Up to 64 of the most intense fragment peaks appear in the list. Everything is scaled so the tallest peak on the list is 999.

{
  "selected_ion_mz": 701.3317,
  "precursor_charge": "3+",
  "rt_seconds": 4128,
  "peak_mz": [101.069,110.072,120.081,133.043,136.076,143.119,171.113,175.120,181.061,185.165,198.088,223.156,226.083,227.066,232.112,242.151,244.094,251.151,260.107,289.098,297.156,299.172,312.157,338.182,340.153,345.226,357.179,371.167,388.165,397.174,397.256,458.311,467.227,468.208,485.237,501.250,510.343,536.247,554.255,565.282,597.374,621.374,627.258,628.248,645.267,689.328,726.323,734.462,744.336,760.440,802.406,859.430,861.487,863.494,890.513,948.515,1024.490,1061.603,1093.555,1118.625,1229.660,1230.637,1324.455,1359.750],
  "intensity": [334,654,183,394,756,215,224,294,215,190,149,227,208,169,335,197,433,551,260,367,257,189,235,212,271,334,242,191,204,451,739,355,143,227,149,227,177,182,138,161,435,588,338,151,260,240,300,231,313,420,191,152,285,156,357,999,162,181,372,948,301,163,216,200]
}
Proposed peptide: YFSPDNDGIDDELYIGLR - fairly confident, 90%
Modifications: none; Monoisotopic mass: 2100.9640 Da; Precursor error: +4.4 ppm; Intensity explained: 17%; Cleavages seen: 7 of 17; Precursor neutral mass: 2100.973 Da; Order taken from the database: Y1-I9, G16-L17
Explained peaks:
imm(F)	120.081
imm(Y)	136.076
y1	175.120
y3	345.226
y4	458.311
y5	621.374
y6	734.462
y7	863.494
y9	1093.555
Likely interfering peptide: QDIGAC[Carbamidomethyl]VLQGLSTYSLHLK/3 at m/z 701.70, with b2 244.094, b3 357.179, y3 397.256, b5 485.237, y4 510.343, y5 597.374, b6 645.267, b7 744.336, y6 760.440, y7 861.487, y8 948.515, y9 1061.603, y10 1118.625

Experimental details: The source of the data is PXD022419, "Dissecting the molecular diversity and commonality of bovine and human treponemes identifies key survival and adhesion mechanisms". Sample conditions: material: cell pellet. Peptides were generated by digestion with trypsin. Spectra from Q Exactive.